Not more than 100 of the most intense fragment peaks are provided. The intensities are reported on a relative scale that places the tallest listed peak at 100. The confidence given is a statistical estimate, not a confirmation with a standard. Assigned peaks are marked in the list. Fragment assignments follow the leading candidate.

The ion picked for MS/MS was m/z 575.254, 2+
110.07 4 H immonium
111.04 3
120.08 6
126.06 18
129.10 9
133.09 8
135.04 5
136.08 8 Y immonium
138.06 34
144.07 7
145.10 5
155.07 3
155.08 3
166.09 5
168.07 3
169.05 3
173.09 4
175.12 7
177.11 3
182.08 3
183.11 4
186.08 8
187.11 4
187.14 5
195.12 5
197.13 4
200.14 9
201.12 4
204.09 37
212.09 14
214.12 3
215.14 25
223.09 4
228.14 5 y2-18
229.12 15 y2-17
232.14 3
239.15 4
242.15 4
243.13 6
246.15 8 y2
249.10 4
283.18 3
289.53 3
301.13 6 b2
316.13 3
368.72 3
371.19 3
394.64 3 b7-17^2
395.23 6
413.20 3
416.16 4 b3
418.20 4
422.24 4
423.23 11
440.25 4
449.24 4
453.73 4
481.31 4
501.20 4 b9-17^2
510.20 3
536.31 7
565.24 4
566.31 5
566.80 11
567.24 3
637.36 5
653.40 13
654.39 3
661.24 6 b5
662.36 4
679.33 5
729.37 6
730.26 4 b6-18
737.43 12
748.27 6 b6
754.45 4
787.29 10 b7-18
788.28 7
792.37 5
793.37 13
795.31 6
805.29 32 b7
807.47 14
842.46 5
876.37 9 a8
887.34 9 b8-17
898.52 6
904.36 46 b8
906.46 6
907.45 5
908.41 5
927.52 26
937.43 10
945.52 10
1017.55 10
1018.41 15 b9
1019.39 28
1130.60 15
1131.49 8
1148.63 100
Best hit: YHDMNSGVNL (prob. 0.99)
Modified residues: none
Chemical formula: C48H72N14O17S
Bond coverage: 7 of 9
Taxon: Homo sapiens
Neutral mass: 1148.493 Da
Order not shown by the fragments: Y1-H2, M4-N5

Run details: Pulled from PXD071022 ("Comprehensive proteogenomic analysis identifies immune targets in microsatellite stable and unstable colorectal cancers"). The sample was sourced from Homo sapiens. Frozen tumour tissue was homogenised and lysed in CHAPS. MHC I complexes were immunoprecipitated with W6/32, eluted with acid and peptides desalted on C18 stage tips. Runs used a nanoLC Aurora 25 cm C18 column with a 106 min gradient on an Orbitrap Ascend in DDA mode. Sample details: material: primary tumor tissue (colon); clinical group: colorectal adenocarcinoma; extract: HLA class I peptides (W6/32 immunoprecipitation). The workflow contained no protease digestion step. The experiment used Orbitrap Ascend as its mass spectrometer.